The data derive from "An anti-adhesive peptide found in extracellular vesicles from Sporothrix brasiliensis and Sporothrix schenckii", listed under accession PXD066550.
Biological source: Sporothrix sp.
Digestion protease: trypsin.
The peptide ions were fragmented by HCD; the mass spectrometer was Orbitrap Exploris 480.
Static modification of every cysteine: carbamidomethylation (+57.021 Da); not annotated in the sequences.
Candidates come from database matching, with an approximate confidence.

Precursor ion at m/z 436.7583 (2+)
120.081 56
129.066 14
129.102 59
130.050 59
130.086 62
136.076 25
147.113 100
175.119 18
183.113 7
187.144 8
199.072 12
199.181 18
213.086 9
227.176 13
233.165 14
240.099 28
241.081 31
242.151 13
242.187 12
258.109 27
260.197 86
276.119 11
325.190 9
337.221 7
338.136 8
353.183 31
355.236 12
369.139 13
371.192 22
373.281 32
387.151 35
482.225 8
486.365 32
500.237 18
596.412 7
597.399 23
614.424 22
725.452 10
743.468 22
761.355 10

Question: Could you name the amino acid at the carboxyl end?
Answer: Lysine (K)

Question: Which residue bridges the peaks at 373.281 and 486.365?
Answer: The observed gap, 113.084, agrees with the residue mass of leucine or isoleucine (L/I), 113.084.

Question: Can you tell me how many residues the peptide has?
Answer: 7 residues long.

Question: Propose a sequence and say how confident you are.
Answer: (ac)-SEQLILK
Confidence: 99%

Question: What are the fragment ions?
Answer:
y_1: 147.113
y_2: 260.197
y_3: 373.281
y_4: 486.365
y_5: 614.424
y_6: 743.468
b_1: 130.050
b_3: 387.151
b_4: 500.237
y_1-H2O: 129.102
y_1-NH3: 130.086
y_2-H2O: 242.187
y_5-NH3: 597.399
y_6-H2O: 725.452
b_2-H2O: 241.081
b_3-H2O: 369.139
b_4-H2O: 482.225
int(LI-CO): 199.181
int(LI): 227.176
int(EQ-H2O): 240.099
int(QL): 242.151
int(EQ): 258.109
int(EQL-H2O): 353.183
int(QLI): 355.236
int(EQL): 371.192

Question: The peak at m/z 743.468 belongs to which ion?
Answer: At m/z 743.468: y_6, corresponding to the last 6 residues (EQLILK), charge 1+.